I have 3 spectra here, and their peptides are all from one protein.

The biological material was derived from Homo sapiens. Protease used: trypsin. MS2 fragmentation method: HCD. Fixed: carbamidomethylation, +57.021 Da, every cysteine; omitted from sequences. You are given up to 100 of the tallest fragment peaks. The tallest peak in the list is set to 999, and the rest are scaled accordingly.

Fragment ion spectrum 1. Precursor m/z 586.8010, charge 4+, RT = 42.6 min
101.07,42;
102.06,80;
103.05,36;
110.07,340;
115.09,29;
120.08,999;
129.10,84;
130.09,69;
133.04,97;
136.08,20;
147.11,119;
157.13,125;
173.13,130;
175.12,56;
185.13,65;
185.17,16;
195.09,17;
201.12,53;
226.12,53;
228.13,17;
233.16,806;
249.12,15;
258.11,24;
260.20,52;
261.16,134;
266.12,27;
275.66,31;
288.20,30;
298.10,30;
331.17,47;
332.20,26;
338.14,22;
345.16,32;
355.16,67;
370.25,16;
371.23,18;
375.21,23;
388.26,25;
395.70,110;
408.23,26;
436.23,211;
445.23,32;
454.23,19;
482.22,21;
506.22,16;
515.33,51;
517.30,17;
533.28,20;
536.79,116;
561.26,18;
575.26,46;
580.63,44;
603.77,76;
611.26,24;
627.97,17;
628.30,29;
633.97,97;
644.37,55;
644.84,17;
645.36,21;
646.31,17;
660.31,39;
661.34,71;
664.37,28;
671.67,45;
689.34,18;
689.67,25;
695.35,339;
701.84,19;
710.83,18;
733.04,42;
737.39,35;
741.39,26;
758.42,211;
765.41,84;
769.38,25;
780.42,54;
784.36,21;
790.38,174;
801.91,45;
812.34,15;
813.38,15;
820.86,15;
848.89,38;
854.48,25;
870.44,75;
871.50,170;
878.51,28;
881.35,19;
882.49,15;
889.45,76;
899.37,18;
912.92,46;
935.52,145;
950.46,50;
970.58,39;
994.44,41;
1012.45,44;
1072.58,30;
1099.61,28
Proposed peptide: FIALCHENSSLHGITFEQIK
ID confidence: 99%
Ions assigned: 101.07: Q immonium, 102.06: E immonium, 110.07: H immonium, 120.08: F immonium, 129.10: y1-H2O+, 130.09: y1-NH3+, 133.04: C(cam) immonium, 147.11: y1+, 157.13: int(IA-CO), 173.13: int(SL-CO), 185.13: int(IA), 195.09: int(HG), 201.12: int(SL), 233.16: a2+, 249.12: int(TF), 258.11: int(EQ), 260.20: y2+, 261.16: b2+, 298.10: int(CH), 332.20: b3+, 345.16: int(ALC), 370.25: y3-H2O+, 371.23: y3-NH3+, 388.26: y3+, 482.22: int(ALCH), 506.22: int(TFEQ), 517.30: y4+, 536.79: y9++, 580.63: y15+++, 633.97: y16+++, 664.37: y5+, 671.67: y17+++, 695.35: y18+++, 733.04: y19+++, 737.39: y13++, 765.41: y6+, 790.38: b14++, 801.91: y14++, 870.44: y15++, 878.51: y7+, 935.52: y8+, 950.46: y16++, 1072.58: y9+

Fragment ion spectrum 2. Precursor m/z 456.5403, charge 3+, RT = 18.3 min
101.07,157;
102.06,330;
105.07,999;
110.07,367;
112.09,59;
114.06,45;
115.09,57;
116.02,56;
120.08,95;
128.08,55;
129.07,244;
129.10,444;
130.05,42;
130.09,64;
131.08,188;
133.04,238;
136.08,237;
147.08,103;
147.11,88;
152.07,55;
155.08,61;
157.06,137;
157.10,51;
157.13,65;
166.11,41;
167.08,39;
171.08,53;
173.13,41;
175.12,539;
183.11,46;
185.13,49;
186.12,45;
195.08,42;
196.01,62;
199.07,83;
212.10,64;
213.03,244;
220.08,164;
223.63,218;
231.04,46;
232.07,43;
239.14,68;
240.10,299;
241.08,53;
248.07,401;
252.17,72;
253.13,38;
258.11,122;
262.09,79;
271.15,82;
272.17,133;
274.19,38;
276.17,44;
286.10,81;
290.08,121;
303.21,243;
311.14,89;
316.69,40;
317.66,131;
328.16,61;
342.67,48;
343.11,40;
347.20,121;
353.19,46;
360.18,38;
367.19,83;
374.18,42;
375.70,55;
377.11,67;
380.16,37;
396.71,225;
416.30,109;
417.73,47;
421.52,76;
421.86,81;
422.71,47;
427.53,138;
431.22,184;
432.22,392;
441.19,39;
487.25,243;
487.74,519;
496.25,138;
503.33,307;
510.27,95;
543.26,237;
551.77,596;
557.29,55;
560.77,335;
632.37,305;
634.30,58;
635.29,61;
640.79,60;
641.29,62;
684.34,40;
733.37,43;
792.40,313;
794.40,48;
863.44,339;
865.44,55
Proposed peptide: SCEQACESLKR
ID confidence: 99%
Ions assigned: 101.07: Q immonium, 102.06: E immonium, 112.09: R-NH3 immonium, 133.04: C(cam) immonium, 175.12: y1+, 220.08: a2+, 248.07: b2+, 252.17: y4++, 303.21: y2+, 316.69: y5++, 377.11: b3+, 396.71: y6++, 416.30: y3+, 427.53: y10+++, 432.22: y7++, 487.25: y8-H2O++, 487.74: y8-NH3++, 496.25: y8++, 503.33: y4+, 551.77: y9-H2O++, 560.77: y9++, 632.37: y5+, 640.79: y10++, 641.29: y10++ 13C, 792.40: y6+, 863.44: y7+

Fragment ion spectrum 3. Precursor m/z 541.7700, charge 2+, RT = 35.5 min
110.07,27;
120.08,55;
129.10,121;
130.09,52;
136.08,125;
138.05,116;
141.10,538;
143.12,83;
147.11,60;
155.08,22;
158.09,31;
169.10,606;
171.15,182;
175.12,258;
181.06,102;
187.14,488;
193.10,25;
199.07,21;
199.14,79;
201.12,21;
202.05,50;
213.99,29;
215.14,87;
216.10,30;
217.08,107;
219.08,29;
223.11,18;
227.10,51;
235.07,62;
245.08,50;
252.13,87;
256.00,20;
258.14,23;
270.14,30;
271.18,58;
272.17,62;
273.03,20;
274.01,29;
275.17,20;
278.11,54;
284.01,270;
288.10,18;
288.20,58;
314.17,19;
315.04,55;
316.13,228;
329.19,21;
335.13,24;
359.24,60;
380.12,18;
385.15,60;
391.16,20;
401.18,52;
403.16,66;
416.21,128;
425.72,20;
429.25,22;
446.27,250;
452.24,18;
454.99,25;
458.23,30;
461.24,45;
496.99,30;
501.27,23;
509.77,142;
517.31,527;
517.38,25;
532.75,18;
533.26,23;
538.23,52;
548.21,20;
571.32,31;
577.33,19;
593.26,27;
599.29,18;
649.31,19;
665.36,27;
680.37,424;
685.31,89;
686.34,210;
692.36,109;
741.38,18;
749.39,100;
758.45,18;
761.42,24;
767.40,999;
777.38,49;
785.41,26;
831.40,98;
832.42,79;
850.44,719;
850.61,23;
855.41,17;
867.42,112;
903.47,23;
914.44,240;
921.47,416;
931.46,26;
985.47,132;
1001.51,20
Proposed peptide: PAM[Oxidation]SYASALR
ID confidence: 99%
Ions assigned: 136.08: Y immonium, 141.10: a2+, 158.09: y1-NH3+, 169.10: b2+, 175.12: y1+, 219.08: int(AM[Oxidation]), 235.07: int(M[Oxidation]S), 252.13: b3-CH4SO+, 271.18: y2-NH3+, 288.20: y2+, 316.13: b3+, 359.24: y3+, 385.15: b4-H2O+, 403.16: b4+, 429.25: y4-NH3+, 446.27: y4+, 509.77: precursor-CH4SO++, 517.31: y5+, 680.37: y6+, 749.39: y7-H2O+, 767.40: y7+, 850.44: y8-CH4SO+, 914.44: y8+, 921.47: y9-CH4SO+, 985.47: y9+

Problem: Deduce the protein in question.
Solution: Probable helicase with zinc finger domain (HELZ, P42694).